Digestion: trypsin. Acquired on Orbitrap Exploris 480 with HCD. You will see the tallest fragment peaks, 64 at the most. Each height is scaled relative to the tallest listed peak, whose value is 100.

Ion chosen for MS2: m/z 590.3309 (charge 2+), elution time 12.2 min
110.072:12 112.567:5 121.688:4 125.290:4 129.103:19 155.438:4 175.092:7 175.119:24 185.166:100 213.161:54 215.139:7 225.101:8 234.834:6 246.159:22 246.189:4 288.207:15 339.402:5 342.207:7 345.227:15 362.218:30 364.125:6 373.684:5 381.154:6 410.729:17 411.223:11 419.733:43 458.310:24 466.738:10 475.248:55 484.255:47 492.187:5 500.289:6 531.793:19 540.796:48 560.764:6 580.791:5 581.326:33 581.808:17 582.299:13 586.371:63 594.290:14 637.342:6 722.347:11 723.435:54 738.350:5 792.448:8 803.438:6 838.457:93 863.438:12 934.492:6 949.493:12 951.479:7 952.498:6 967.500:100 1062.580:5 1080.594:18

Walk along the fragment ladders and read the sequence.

Neutral mass 1178.647 Da (precursor m/z 590.3309, 2+).

y ladder (C-terminus first), start = water + proton (19.018):
y1 175.119: +156.101 = R
y2 246.159: +71.040 = A
y3 345.227: +99.068 = V
y4 458.310: +113.083 = L/I
y5 586.371: +128.061 = Q
y6 723.435: +137.064 = H
y7 838.457: +115.022 = tentatively D
y8 967.500: +129.043 = E
y9 1080.594: +113.094 = L/I
Intact peptide (MH+) less the final y ion: 99.06 = V

Start at 1.007 (a proton) and follow the b series from the N-terminus:
b2 213.161: +212.154 = a gap that could be L/I + V
b3 342.207: +129.046 = E
b5 594.290: +252.083 = a gap that could be D + H
b6 722.347: +128.057 = Q
b8 934.492: +212.145 = a gap that could be L/I + V
How far from the last b ion to MH+ minus water? 227.15 = a gap that could be A + R, or K + V

From these steps alone: VLE{115.022}HQLVAR. L is written for L/I.

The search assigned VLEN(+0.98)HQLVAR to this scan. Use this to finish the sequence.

115.022 = N(+0.98) (calculated 115.027)
Its calculated mass is 1178.641 Da, and the precursor gives 1178.647.

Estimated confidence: 99%
Annotation: Imm-H = 110.072; y1 = 175.119; a2 = 185.166; b2 = 213.161; y2 = 246.159; b3 = 342.207; y3 = 345.227; y6(2+) = 362.218; internal-N(+0.98)HQ = 381.154; y7-NH3(2+) = 411.223; y7(2+) = 419.733; y4 = 458.310; y8-H2O(2+) = 475.248; y8(2+) = 484.255; y9-H2O(2+) = 531.793; y9(2+) = 540.796; parent-H2O(2+) = 581.326; parent-NH3(2+) = 581.808; y5 = 586.371; b5 = 594.290; b6 = 722.347; y6 = 723.435; y7 = 838.457; b8 = 934.492; y8-H2O = 949.493; y8 = 967.500; y9-H2O = 1062.580; y9 = 1080.594